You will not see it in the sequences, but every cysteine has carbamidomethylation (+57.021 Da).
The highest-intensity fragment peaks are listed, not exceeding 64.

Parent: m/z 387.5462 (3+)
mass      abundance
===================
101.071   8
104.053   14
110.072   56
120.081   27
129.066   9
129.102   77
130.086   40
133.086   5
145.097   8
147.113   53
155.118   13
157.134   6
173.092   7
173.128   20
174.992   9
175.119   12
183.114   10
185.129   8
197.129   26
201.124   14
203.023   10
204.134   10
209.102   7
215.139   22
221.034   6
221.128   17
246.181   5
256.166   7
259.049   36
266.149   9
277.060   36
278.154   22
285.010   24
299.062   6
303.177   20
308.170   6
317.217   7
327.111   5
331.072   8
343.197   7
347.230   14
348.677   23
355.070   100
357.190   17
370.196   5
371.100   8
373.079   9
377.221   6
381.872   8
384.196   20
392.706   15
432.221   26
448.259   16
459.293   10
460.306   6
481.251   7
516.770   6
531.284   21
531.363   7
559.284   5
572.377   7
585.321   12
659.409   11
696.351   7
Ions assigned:
147.113 → y(1) +K
278.154 → y(2) +M
377.221 → y(3) +V
585.321 → y(5) +HA
481.251 → y(8)++ +TFQ
516.770 → y(9)++ +A
448.259 → b(4)
357.190 → b(6)++ +QH
392.706 → b(7)++ +A
129.102 → y(1)-H2O
130.086 → y(1)-NH3
183.114 → b(2)-NH3
559.284 → b(5)-NH3
696.351 → b(6)-NH3
348.677 → b(6)-NH3++
384.196 → b(7)-NH3++
381.872 → p-NH3+++
308.170 → internal-HAV
101.071 → immonium Q
104.053 → immonium M
110.072 → immonium H
120.081 → immonium F
Putative peptide: KATFQHAVMK
Estimated probability: 0.99
Mods: none
Molecular formula: C52H85N15O13S
Share of listed intensity explained: 43%
Bonds covered: 8 of 9
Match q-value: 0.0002
Precursor neutral mass: 1159.617 Da

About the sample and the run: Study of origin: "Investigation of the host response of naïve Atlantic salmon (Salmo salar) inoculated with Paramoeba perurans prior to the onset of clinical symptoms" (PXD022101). Sample from Salmo salar. The sample: material: blood serum. Enzyme: trypsin. MS2 spectra: HCD, acquired on Q Exactive.